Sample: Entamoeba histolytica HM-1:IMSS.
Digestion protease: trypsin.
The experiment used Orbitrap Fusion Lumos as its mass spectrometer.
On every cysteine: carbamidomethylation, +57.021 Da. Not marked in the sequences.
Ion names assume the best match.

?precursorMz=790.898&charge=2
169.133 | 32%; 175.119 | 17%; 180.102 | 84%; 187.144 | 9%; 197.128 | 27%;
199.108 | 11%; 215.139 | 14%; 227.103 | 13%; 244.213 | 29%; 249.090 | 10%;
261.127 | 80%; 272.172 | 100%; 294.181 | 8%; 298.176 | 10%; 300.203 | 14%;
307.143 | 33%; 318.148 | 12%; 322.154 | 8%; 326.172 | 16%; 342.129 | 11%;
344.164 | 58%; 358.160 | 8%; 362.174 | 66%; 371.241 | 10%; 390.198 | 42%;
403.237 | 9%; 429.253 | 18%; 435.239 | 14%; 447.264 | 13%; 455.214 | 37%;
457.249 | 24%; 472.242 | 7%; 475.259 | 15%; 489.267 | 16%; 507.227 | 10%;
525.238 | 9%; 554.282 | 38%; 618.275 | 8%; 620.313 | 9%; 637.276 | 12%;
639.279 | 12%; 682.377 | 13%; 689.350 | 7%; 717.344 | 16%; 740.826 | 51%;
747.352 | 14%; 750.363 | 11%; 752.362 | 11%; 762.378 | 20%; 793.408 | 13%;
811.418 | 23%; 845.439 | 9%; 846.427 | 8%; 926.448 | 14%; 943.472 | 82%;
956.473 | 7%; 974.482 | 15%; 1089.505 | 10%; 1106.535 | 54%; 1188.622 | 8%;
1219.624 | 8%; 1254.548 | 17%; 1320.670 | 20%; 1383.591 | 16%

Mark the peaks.
  390.198 y3 +KEN
  489.267 y4 +V
  747.352 y6 +EE
  846.427 y7 +V
  943.472 y8 +P
  472.242 y8++
  1106.535 y9 +Y
  1219.624 y10 +I
  1320.670 y11 +T
  261.127 b2 +LM[Oxidation]
  362.174 b3 +T
  475.259 b4 +I
  926.448 y8-NH3
  1089.505 y9-NH3
  197.128 b2-CH4SO
  298.176 b3-CH4SO
  344.164 b3-H2O
  457.249 b4-H2O
  620.313 b5-H2O
  447.264 a4
  326.172 int. PVE
  358.160 int. VEE
  455.214 int. PVEE
  525.238 int. M[Oxidation]TIY
  554.282 int. PVEEV
  682.377 int. PVEEVK

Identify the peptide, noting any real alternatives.
LM[Oxidation]TIYPVEEVKEN (near certain, 99%)

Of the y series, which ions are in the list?
y3, y4, y6, y7, y8, y9, y10 and y11.

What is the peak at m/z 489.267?
m/z 489.267 corresponds to y4, i.e. the last 4 residues (VKEN), charge 1+.

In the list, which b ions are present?
b2, b3 and b4.